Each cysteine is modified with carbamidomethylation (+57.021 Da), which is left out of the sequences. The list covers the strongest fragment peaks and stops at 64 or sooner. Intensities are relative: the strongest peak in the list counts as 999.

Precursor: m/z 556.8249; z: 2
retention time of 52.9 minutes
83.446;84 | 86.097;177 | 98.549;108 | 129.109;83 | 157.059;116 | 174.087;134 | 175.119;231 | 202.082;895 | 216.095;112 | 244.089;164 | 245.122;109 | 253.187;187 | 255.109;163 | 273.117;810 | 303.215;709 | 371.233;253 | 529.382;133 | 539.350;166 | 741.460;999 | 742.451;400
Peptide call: NSAVPLLDKR (confidence 99%)
Calculated mass: 1111.6350 Da
Share of listed intensity explained: 74%
Bond coverage: 5 of 9
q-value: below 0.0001
Taxon: Streptococcus pneumoniae
Measured neutral mass: 1111.635 Da
Fragment ions:
mz,ion
86.10,immonium L/I
174.09,a2
175.12,y1
202.08,b2
245.12,a3
255.11,b3-H2O
273.12,b3
303.22,y2
371.23,y6++
741.46,y6

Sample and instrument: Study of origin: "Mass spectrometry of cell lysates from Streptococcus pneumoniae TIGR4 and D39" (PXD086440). Species in the dataset: Streptococcus pneumoniae TIGR4 and Streptococcus pneumoniae D39. Digestion of the proteins employed trypsin. The instrument was Q Exactive HF.